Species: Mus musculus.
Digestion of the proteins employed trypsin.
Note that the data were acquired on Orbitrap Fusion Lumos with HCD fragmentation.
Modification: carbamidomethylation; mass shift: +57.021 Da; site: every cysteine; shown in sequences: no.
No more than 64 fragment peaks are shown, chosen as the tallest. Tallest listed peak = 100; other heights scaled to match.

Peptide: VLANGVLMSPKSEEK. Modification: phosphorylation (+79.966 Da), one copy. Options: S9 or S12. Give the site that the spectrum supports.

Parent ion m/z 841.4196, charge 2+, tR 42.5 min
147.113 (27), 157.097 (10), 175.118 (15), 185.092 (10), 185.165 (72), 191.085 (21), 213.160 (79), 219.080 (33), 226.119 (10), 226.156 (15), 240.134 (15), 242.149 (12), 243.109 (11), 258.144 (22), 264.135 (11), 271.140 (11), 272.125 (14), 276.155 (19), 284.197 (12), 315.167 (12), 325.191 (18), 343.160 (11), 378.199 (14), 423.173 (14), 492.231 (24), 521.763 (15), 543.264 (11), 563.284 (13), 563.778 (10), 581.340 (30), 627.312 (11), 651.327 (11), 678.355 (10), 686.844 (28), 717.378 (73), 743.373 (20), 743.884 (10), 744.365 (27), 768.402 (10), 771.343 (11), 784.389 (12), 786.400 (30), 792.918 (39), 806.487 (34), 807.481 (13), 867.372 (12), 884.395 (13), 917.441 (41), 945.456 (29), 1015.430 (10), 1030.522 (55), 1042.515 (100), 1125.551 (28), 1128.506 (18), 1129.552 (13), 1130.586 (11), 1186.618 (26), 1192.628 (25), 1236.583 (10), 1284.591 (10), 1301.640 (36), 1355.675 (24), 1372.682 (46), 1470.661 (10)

Compatible with y4 at 492.231 and y6 at 717.378: S9. Not compatible: S12. The modification lies on S9, hence VLANGVLMS(+79.97)PKSEEK.

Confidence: very high
Peak annotations:
147.113  y1
185.165  a2
213.160  b2
243.109  int ANG
258.144  y2-H2O
271.140  int NGV
276.155  y2
284.197  b3
492.231  y4
717.378  y6
786.400  y7-H3PO4
917.441  y8-H3PO4
1015.430  y8
1030.522  y9-H3PO4
1128.506  y9
1186.618  y11-H3PO4
1284.591  y11